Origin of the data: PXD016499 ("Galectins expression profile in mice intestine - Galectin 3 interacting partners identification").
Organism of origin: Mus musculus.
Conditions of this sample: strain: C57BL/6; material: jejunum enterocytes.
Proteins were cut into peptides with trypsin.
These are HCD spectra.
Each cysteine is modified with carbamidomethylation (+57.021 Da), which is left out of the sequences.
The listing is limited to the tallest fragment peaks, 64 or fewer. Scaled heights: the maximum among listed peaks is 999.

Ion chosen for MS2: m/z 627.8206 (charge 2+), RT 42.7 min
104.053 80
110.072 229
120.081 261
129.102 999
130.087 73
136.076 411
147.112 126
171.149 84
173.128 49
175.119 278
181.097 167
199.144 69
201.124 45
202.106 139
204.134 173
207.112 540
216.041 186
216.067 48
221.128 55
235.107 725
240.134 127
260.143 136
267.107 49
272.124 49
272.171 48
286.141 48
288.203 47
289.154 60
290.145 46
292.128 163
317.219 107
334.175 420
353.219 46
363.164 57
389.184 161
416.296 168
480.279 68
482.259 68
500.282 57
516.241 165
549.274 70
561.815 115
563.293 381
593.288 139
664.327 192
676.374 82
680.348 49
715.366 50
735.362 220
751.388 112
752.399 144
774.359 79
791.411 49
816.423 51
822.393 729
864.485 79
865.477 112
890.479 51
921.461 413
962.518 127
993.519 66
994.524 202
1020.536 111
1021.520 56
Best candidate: SFVVSAASTTER (high)
Theoretical neutral mass: 1253.6252 Da | Precursor mass error: +1.2 ppm | Matched intensity: 38% | Bonds covered: 7 of 11 | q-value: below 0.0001 | Taxon: Mus musculus | Observed mass: 1253.627 Da
Matched peaks:
175.119 y1
593.288 y5
664.327 y6
735.362 y7
822.393 y8
921.461 y9
1020.536 y10
235.107 b2
334.175 b3
207.112 a2
120.081 imm. F
Likely co-fragmented peptide: MKEIAEAYLGK [z=2] - y1 147.112, y2 204.134, b2 260.143, y3 317.219, b3 389.184, y4 480.279, y8 864.485, y9 993.519